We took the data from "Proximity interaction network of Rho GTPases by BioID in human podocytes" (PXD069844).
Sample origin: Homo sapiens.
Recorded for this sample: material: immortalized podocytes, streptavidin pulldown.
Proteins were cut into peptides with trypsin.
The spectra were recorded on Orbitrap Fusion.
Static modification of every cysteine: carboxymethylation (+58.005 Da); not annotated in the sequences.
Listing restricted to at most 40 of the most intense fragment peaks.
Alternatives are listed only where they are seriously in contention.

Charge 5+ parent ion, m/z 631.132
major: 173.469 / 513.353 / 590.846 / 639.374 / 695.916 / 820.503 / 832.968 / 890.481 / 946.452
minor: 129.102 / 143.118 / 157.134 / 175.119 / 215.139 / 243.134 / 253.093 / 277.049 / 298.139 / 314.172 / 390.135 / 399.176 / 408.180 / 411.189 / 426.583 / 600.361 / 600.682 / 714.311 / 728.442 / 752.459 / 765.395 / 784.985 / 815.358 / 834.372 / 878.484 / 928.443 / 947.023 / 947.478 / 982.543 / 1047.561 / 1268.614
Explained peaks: 175.119 (y1) | 513.353 (y4) | 590.846 (y10^2) | 639.374 (y11^2) | 426.583 (y11^3) | 695.916 (y12^2) | 752.459 (y13^2) | 832.968 (y14^2) | 890.481 (y15^2) | 947.023 (y16^2) | 982.543 (y17^2) | 946.452 (b10) | 714.311 (b8-H2O) | 815.358 (b9-H2O) | 408.180 (b9-H2O^2) | 928.443 (b10-H2O) | 215.139 (TL internal) | 243.134 (LE internal) | 277.049 (DC internal) | 314.172 (LEA internal) | 390.135 (LDC internal)
Best candidate: KDGN(+0.98)ASGTTLLEALDCILPPTRPTDKPLR
Conf.: 0.80
Close rivals: another sequence or form 0.20
Precursor neutral mass: 3150.624 Da